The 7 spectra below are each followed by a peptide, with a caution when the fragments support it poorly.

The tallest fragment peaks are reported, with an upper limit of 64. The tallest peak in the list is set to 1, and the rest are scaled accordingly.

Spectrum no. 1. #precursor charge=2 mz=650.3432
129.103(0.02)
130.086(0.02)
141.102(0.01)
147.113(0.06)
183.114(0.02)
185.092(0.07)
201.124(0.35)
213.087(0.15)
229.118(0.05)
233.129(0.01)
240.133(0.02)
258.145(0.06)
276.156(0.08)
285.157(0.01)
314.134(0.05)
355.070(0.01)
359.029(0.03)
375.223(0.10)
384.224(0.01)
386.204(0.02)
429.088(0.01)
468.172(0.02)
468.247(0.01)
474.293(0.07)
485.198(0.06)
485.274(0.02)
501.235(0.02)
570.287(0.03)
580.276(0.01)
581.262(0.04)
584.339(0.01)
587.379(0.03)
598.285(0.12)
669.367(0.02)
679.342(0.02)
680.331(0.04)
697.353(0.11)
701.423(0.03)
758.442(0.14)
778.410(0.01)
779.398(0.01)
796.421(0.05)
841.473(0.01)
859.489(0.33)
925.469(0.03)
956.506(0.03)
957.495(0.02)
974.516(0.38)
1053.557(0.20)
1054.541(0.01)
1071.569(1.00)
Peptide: DLPDTGNIVVEK (firm, 99%)
Annotation:
129.103(0.02) (y1-H2O)
130.086(0.02) (y1-NH3)
141.102(0.01) (?)
147.113(0.06) (y1)
183.114(0.02) (?)
185.092(0.07) (int(PD-CO))
201.124(0.35) (a2)
213.087(0.15) (int(PD))
229.118(0.05) (b2)
233.129(0.01) (?)
240.133(0.02) (?)
258.145(0.06) (y2-H2O)
276.156(0.08) (y2)
285.157(0.01) (int(GNI))
314.134(0.05) (int(PDT))
355.070(0.01) (?)
359.029(0.03) (?)
375.223(0.10) (y3)
384.224(0.01) (int(GNIV))
386.204(0.02) (int(TGNI))
429.088(0.01) (?)
468.172(0.02) (?)
468.247(0.01) (?)
474.293(0.07) (y4)
485.198(0.06) (int(PDTGN))
485.274(0.02) (?)
501.235(0.02) (?)
570.287(0.03) (?)
580.276(0.01) (?)
581.262(0.04) (b6-H2O)
584.339(0.01) (?)
587.379(0.03) (y5)
598.285(0.12) (int(PDTGNI))
669.367(0.02) (?)
679.342(0.02) (?)
680.331(0.04) (?)
697.353(0.11) (?)
701.423(0.03) (y6)
758.442(0.14) (y7)
778.410(0.01) (?)
779.398(0.01) (?)
796.421(0.05) (?)
841.473(0.01) (y8-H2O)
859.489(0.33) (y8)
925.469(0.03) (b9)
956.506(0.03) (y9-H2O)
957.495(0.02) (y9-NH3)
974.516(0.38) (y9)
1053.557(0.20) (y10-H2O)
1054.541(0.01) (y10-NH3)
1071.569(1.00) (y10)

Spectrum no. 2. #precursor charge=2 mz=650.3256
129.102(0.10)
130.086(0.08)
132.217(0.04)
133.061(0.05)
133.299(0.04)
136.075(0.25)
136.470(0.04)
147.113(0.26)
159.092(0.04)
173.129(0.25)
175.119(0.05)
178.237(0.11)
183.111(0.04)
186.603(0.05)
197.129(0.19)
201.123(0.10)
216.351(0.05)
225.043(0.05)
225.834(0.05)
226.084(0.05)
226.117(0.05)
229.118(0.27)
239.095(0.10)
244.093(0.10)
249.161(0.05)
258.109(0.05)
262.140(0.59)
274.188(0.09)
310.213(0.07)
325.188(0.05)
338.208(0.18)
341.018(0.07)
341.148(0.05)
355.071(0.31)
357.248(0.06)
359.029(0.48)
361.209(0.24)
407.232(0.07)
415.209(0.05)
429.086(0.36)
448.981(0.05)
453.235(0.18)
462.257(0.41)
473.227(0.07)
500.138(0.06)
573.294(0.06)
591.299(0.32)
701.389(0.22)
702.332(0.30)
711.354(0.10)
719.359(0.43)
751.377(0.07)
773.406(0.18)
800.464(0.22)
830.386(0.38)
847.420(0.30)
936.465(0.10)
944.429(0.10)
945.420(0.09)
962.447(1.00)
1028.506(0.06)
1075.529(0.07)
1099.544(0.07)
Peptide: [-17.0265]-QLLDQQETVDK (firm, 99%)
Annotation:
129.102(0.10) (y1-H2O)
130.086(0.08) (y1-NH3)
132.217(0.04) (?)
133.061(0.05) (?)
133.299(0.04) (?)
136.075(0.25) (?)
136.470(0.04) (?)
147.113(0.26) (y1)
159.092(0.04) (?)
173.129(0.25) (int(TV-CO))
175.119(0.05) (?)
178.237(0.11) (?)
183.111(0.04) (int(TV-H2O))
186.603(0.05) (?)
197.129(0.19) (a2)
201.123(0.10) (int(TV))
216.351(0.05) (?)
225.043(0.05) (?)
225.834(0.05) (?)
226.084(0.05) (?)
226.117(0.05) (?)
229.118(0.27) (int(LD))
239.095(0.10) (?)
244.093(0.10) (int(DQ))
249.161(0.05) (?)
258.109(0.05) (int(QE))
262.140(0.59) (y2)
274.188(0.09) (?)
310.213(0.07) (a3)
325.188(0.05) (?)
338.208(0.18) (b3)
341.018(0.07) (?)
341.148(0.05) (?)
355.071(0.31) (?)
357.248(0.06) (?)
359.029(0.48) (?)
361.209(0.24) (y3)
407.232(0.07) (?)
415.209(0.05) (y7-H2O++)
429.086(0.36) (?)
448.981(0.05) (?)
453.235(0.18) (b4)
462.257(0.41) (y4)
473.227(0.07) (?)
500.138(0.06) (?)
573.294(0.06) (y5-H2O)
591.299(0.32) (y5)
701.389(0.22) (?)
702.332(0.30) (y6-NH3)
711.354(0.10) (?)
719.359(0.43) (y6)
751.377(0.07) (?)
773.406(0.18) (?)
800.464(0.22) (?)
830.386(0.38) (y7-NH3)
847.420(0.30) (y7)
936.465(0.10) (?)
944.429(0.10) (y8-H2O)
945.420(0.09) (y8-NH3)
962.447(1.00) (y8)
1028.506(0.06) (?)
1075.529(0.07) (y9)
1099.544(0.07) (?)

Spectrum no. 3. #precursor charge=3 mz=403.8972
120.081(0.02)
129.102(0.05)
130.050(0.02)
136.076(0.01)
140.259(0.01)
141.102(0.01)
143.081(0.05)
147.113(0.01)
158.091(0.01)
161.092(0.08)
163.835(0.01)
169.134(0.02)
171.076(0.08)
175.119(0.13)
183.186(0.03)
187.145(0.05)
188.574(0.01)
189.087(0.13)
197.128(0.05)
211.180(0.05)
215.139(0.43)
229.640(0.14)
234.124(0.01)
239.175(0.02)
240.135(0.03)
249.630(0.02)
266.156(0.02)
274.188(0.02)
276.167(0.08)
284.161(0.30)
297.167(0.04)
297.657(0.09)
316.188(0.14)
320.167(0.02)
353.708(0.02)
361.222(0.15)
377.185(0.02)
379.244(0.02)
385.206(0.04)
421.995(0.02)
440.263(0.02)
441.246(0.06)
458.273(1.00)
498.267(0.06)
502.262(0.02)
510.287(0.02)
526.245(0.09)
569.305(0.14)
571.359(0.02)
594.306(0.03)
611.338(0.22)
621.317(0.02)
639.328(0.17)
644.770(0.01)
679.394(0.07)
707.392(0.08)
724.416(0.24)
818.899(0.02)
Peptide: HKMELLPSVR (firm, 99%)
Annotation:
120.081(0.02) (?)
129.102(0.05) (?)
130.050(0.02) (?)
136.076(0.01) (?)
140.259(0.01) (?)
141.102(0.01) (?)
143.081(0.05) (?)
147.113(0.01) (?)
158.091(0.01) (y1-NH3)
161.092(0.08) (?)
163.835(0.01) (?)
169.134(0.02) (?)
171.076(0.08) (?)
175.119(0.13) (y1)
183.186(0.03) (?)
187.145(0.05) (?)
188.574(0.01) (?)
189.087(0.13) (?)
197.128(0.05) (?)
211.180(0.05) (?)
215.139(0.43) (?)
229.640(0.14) (y4++)
234.124(0.01) (?)
239.175(0.02) (?)
240.135(0.03) (?)
249.630(0.02) (?)
266.156(0.02) (?)
274.188(0.02) (y2)
276.167(0.08) (?)
284.161(0.30) (int(PSV))
297.167(0.04) (?)
297.657(0.09) (?)
316.188(0.14) (?)
320.167(0.02) (b5++)
353.708(0.02) (?)
361.222(0.15) (y3)
377.185(0.02) (?)
379.244(0.02) (?)
385.206(0.04) (?)
421.995(0.02) (?)
440.263(0.02) (y4-H2O)
441.246(0.06) (y4-NH3)
458.273(1.00) (y4)
498.267(0.06) (?)
502.262(0.02) (?)
510.287(0.02) (?)
526.245(0.09) (b4)
569.305(0.14) (?)
571.359(0.02) (y5)
594.306(0.03) (?)
611.338(0.22) (a5)
621.317(0.02) (b5-H2O)
639.328(0.17) (b5)
644.770(0.01) (?)
679.394(0.07) (?)
707.392(0.08) (?)
724.416(0.24) (?)
818.899(0.02) (?)

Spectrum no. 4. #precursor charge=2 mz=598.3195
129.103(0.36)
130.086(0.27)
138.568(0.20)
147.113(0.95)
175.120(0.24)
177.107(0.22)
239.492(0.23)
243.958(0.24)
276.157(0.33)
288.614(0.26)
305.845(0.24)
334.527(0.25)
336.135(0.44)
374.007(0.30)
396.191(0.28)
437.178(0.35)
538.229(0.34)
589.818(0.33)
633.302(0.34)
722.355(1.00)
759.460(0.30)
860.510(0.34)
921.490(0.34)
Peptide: [-17.0265]-QSHTTIAVVEK (firm, 99%)
Annotation:
129.103(0.36) (y1-H2O)
130.086(0.27) (y1-NH3)
138.568(0.20) (?)
147.113(0.95) (y1)
175.120(0.24) (?)
177.107(0.22) (?)
239.492(0.23) (?)
243.958(0.24) (?)
276.157(0.33) (y2)
288.614(0.26) (?)
305.845(0.24) (?)
334.527(0.25) (?)
336.135(0.44) (b3)
374.007(0.30) (?)
396.191(0.28) (?)
437.178(0.35) (b4)
538.229(0.34) (b5)
589.818(0.33) (?)
633.302(0.34) (b6-H2O)
722.355(1.00) (b7)
759.460(0.30) (y7)
860.510(0.34) (y8)
921.490(0.34) (?)

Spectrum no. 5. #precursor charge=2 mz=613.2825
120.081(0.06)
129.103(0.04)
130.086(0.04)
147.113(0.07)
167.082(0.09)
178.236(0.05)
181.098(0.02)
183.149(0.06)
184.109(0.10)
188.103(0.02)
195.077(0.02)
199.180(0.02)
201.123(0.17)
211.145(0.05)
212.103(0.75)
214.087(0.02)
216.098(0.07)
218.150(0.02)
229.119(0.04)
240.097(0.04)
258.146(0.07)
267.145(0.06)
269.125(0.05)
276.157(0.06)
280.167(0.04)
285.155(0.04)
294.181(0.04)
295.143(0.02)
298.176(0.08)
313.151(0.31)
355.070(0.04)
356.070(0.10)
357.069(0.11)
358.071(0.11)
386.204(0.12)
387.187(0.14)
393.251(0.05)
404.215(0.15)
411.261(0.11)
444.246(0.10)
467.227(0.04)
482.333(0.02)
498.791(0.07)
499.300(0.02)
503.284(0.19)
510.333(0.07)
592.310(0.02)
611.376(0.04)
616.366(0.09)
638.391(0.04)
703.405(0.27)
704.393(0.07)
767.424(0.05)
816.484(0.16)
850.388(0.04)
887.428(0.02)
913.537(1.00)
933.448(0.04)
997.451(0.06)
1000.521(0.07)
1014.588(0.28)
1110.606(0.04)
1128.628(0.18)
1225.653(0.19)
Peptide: DIFMM[+15.9949]QPEAK (tentative, 55%) or DIFM[+15.9949]MQPEAK (speculative, 35%)
Positional isomers that this scan does not fully resolve.
Species: Trichoplusia ni
Annotation, assuming the first:
120.081(0.06) (Imm-F)
129.103(0.04) (y1-H2O)
130.086(0.04) (y1-NH3)
147.113(0.07) (y1)
167.082(0.09) (?)
178.236(0.05) (?)
181.098(0.02) (?)
183.149(0.06) (?)
184.109(0.10) (?)
188.103(0.02) (?)
195.077(0.02) (?)
199.180(0.02) (?)
201.123(0.17) (a2)
211.145(0.05) (?)
212.103(0.75) (?)
214.087(0.02) (?)
216.098(0.07) (?)
218.150(0.02) (y2)
229.119(0.04) (b2)
240.097(0.04) (?)
258.146(0.07) (?)
267.145(0.06) (?)
269.125(0.05) (?)
276.157(0.06) (?)
280.167(0.04) (?)
285.155(0.04) (?)
294.181(0.04) (?)
295.143(0.02) (?)
298.176(0.08) (?)
313.151(0.31) (?)
355.070(0.04) (?)
356.070(0.10) (?)
357.069(0.11) (?)
358.071(0.11) (?)
386.204(0.12) (?)
387.187(0.14) (?)
393.251(0.05) (?)
404.215(0.15) (?)
411.261(0.11) (?)
444.246(0.10) (y4)
467.227(0.04) (?)
482.333(0.02) (?)
498.791(0.07) (?)
499.300(0.02) (?)
503.284(0.19) (?)
510.333(0.07) (?)
592.310(0.02) (?)
611.376(0.04) (?)
616.366(0.09) (?)
638.391(0.04) (?)
703.405(0.27) (?)
704.393(0.07) (?)
767.424(0.05) (?)
816.484(0.16) (?)
850.388(0.04) (y7)
887.428(0.02) (?)
913.537(1.00) (?)
933.448(0.04) (y8-CH4SO)
997.451(0.06) (y8)
1000.521(0.07) (?)
1014.588(0.28) (?)
1110.606(0.04) (?)
1128.628(0.18) (?)
1225.653(0.19) (?)

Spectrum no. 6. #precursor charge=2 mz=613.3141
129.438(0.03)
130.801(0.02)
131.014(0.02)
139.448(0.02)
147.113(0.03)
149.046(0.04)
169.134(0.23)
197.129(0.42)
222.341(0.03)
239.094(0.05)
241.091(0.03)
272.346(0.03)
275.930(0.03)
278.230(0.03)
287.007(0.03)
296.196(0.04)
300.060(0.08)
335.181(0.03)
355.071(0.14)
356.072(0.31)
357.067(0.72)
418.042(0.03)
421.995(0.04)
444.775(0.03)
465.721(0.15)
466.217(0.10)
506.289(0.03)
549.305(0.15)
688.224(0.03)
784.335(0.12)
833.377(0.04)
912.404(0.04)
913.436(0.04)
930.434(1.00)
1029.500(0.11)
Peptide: VPVPEEGAYHK (good, 90%)
Species: Trichoplusia ni
Annotation:
129.438(0.03) (?)
130.801(0.02) (?)
131.014(0.02) (?)
139.448(0.02) (?)
147.113(0.03) (y1)
149.046(0.04) (?)
169.134(0.23) (a2)
197.129(0.42) (b2)
222.341(0.03) (?)
239.094(0.05) (?)
241.091(0.03) (?)
272.346(0.03) (?)
275.930(0.03) (?)
278.230(0.03) (?)
287.007(0.03) (?)
296.196(0.04) (b3)
300.060(0.08) (?)
335.181(0.03) (?)
355.071(0.14) (?)
356.072(0.31) (?)
357.067(0.72) (?)
418.042(0.03) (?)
421.995(0.04) (?)
444.775(0.03) (?)
465.721(0.15) (y8++)
466.217(0.10) (?)
506.289(0.03) (?)
549.305(0.15) (?)
688.224(0.03) (?)
784.335(0.12) (?)
833.377(0.04) (y7)
912.404(0.04) (?)
913.436(0.04) (?)
930.434(1.00) (y8)
1029.500(0.11) (y9)

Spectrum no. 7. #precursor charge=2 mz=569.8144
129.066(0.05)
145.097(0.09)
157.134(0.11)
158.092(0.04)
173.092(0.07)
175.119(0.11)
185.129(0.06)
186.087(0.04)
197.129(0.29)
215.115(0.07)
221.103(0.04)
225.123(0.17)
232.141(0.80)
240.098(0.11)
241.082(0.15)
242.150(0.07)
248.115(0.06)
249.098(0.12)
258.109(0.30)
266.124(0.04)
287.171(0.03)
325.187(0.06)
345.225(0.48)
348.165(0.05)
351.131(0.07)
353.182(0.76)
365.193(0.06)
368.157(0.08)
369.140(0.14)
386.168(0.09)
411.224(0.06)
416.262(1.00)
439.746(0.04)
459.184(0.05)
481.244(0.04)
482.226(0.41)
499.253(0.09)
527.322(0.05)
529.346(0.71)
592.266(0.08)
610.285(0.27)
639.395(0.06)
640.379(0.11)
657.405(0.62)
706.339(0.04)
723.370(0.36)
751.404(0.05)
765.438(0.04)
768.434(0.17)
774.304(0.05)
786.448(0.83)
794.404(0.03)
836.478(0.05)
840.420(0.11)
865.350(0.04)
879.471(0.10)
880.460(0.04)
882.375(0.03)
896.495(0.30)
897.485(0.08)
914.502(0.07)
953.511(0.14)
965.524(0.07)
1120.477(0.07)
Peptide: [-17.0265]-QIQEQLAIGR (firm, 99%)
Annotation:
129.066(0.05) (?)
145.097(0.09) (?)
157.134(0.11) (int(LA-CO))
158.092(0.04) (y1-NH3)
173.092(0.07) (?)
175.119(0.11) (y1)
185.129(0.06) (int(LA))
186.087(0.04) (?)
197.129(0.29) (a2)
215.115(0.07) (y2-NH3)
221.103(0.04) (?)
225.123(0.17) (b2)
232.141(0.80) (y2)
240.098(0.11) (int(QE-H2O))
241.082(0.15) (?)
242.150(0.07) (int(IQ))
248.115(0.06) (?)
249.098(0.12) (?)
258.109(0.30) (int(QE))
266.124(0.04) (?)
287.171(0.03) (?)
325.187(0.06) (a3)
345.225(0.48) (y3)
348.165(0.05) (?)
351.131(0.07) (?)
353.182(0.76) (b3)
365.193(0.06) (?)
368.157(0.08) (int(QEQ-H2O))
369.140(0.14) (?)
386.168(0.09) (int(QEQ))
411.224(0.06) (?)
416.262(1.00) (y4)
439.746(0.04) (?)
459.184(0.05) (?)
481.244(0.04) (?)
482.226(0.41) (b4)
499.253(0.09) (int(IQEQ))
527.322(0.05) (?)
529.346(0.71) (y5)
592.266(0.08) (?)
610.285(0.27) (b5)
639.395(0.06) (?)
640.379(0.11) (y6-NH3)
657.405(0.62) (y6)
706.339(0.04) (b6-NH3)
723.370(0.36) (b6)
751.404(0.05) (?)
765.438(0.04) (?)
768.434(0.17) (y7-H2O)
774.304(0.05) (?)
786.448(0.83) (y7)
794.404(0.03) (b7)
836.478(0.05) (?)
840.420(0.11) (?)
865.350(0.04) (?)
879.471(0.10) (?)
880.460(0.04) (?)
882.375(0.03) (?)
896.495(0.30) (y8-H2O)
897.485(0.08) (y8-NH3)
914.502(0.07) (y8)
953.511(0.14) (?)
965.524(0.07) (?)
1120.477(0.07) (?)

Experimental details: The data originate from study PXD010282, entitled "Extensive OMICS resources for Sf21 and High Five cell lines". Species listed for the study: Spodoptera frugiperda and Trichoplusia ni. The digestion used trypsin. Fragments with a clear isotope pattern were recalculated as singly charged ions.